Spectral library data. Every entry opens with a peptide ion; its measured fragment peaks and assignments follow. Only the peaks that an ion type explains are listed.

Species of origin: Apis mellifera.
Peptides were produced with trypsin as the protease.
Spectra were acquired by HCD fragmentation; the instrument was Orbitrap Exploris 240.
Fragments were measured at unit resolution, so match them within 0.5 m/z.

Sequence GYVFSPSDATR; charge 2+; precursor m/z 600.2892
- (979.56 0.13) <y9>
- (881.50 0.30) <y8 isotope>
- (880.53 0.74) <y8>
- (734.38 0.13) <y7 isotope>
- (733.46 0.56) <y7>
- (646.41 0.63) <y6>
- (347.28 0.31) <y3>
- (320.21 0.23) <b3>
- (275.22 0.14) <y5++>
- (221.18 0.69) <b2>
- (203.16 0.14) <b2-H2O>
- (193.16 0.71) <a2>
- (175.19 0.42) <y1>
- (157.21 0.24) <y1-H2O>
- (136.17 1.00) <imm Y>
- (120.18 0.55) <imm F>
Certainty: 99%

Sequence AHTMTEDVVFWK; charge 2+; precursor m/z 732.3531
- (1255.76 0.07) <y10>
- (984.53 0.08) <b9>
- (885.47 0.16) <b8>
- (867.41 0.10) <b8-H2O>
- (786.37 0.18) <b7>
- (678.46 0.09) <y5>
- (659.34 0.10) <b11++>
- (579.40 0.12) <y4>
- (481.32 0.09) <y3 isotope>
- (480.32 0.26) <y3>
- (333.26 0.34) <y2>
- (316.18 0.16) <y2-NH3>
- (310.24 0.29) <b3>
- (292.19 0.14) <b3-H2O>
- (209.17 1.00) <b2>
- (181.26 0.33) <a2>
- (159.17 0.47) <imm W>
- (147.17 0.25) <y1>
- (129.22 0.26) <y1-H2O>
Certainty: 99%

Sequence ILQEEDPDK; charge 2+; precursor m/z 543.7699
- (973.60 0.17) <y8>
- (861.46 0.10) <y7 isotope>
- (860.43 0.29) <y7>
- (844.41 0.12) <y7-NH3 isotope>
- (843.43 0.36) <y7-NH3>
- (842.44 0.14) <y7-H2O>
- (732.42 0.24) <y6>
- (603.28 0.12) <y5>
- (474.30 0.27) <y4>
- (360.28 0.13) <y3 isotope>
- (359.23 1.00) <y3>
- (341.24 0.11) <y3-H2O>
- (262.20 0.16) <y2>
- (227.24 0.20) <b2>
- (199.27 0.78) <a2>
- (147.22 0.44) <y1>
- (129.17 0.34) <y1-H2O>
Certainty: 99%

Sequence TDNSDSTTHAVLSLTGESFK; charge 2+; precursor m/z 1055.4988
- (1424.80 0.17) <b14-H2O>
- (1390.87 0.17) <y13 isotope>
- (1389.84 0.22) <y13>
- (1311.73 0.17) <b13-H2O>
- (1289.84 0.36) <y12 isotope>
- (1288.78 0.44) <y12>
- (1243.63 0.26) <b12 isotope>
- (1242.68 0.32) <b12>
- (1152.79 0.40) <y11 isotope>
- (1151.75 0.62) <y11>
- (1130.50 0.39) <b11 isotope>
- (1129.57 0.50) <b11>
- (1081.78 0.31) <y10 isotope>
- (1080.68 0.51) <y10>
- (1031.44 0.43) <b10 isotope>
- (1030.49 0.64) <b10>
- (1012.55 0.19) <b10-H2O>
- (1002.49 0.17) <a10>
- (982.58 0.45) <y9 isotope>
- (981.64 0.61) <y9>
- (960.56 0.21) <b9 isotope>
- (959.45 0.40) <b9>
- (941.44 0.23) <b9-H2O>
- (931.44 0.26) <a9>
- (869.50 0.38) <y8 isotope>
- (868.56 0.59) <y8>
- (781.48 0.24) <y7>
- (669.36 0.36) <y6 isotope>
- (668.36 0.85) <y6>
- (650.34 0.19) <y6-H2O>
- (568.33 0.26) <y5 isotope>
- (567.39 0.75) <y5>
- (533.28 0.26) <b5>
- (510.31 0.23) <y4>
- (418.14 0.18) <b4>
- (382.23 0.23) <y3 isotope>
- (381.27 1.00) <y3>
- (331.21 0.20) <b3>
- (294.30 0.72) <y2>
- (217.21 0.43) <b2>
- (147.16 0.64) <y1>
Certainty: 99%